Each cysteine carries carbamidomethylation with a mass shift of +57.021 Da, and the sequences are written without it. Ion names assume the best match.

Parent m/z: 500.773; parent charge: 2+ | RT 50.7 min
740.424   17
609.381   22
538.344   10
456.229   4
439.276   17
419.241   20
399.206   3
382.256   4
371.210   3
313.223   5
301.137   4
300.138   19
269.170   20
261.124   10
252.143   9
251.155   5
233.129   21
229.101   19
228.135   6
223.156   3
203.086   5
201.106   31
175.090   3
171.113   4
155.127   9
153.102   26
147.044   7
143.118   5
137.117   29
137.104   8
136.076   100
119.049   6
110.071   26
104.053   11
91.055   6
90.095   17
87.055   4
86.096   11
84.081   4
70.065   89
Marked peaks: {"155.127": "y1", "269.170": "y2", "382.256": "y3", "439.276": "y4", "538.344": "y5", "609.381": "y6", "740.424": "y7", "419.241": "y8^2", "261.124": "b2", "137.117": "y1-H2O", "252.143": "y2-NH3", "233.129": "a2", "143.118": "int. AV-CO", "171.113": "int. AV", "175.090": "int. MA-CO", "201.106": "int. PM-CO", "203.086": "int. MA", "228.135": "int. LN", "229.101": "int. PM", "300.138": "int. PMA", "399.206": "int. PMAV", "456.229": "int. PMAVG", "70.065": "P immonium", "86.096": "L/I immonium", "87.055": "N immonium", "104.053": "M immonium", "136.076": "Y immonium"}
Suggested sequence: YPMAVGLNK[+8.0142]
Certainty: firm
Alternatives: none
Modified residues: a heavy SILAC label on K9
Chemical formula: C39[13C]6H73N9[15N]2O12S
Monoisotopic mass: 999.5303 Da
Intensity explained: 81%
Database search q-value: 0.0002
Protein: Large ribosomal subunit protein eL36 (RPL36, Q9Y3U8)
Location: 5-13
Organism: Homo sapiens
Precursor neutral mass: 999.531 Da
Residues whose order the peaks leave open: none

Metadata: The sample was taken from Homo sapiens. The study identifies proteins bound to the translation initiation factor eIF4A1 in HEK293 cells. Lysates from unlabelled naive cells and heavy-labelled cells expressing SBP-tagged eIF4A1 were subjected to streptavidin pulldown and pooled for a single SILAC LC-MS/MS analysis. Digestion: trypsin. The measurements were made on Q Exactive.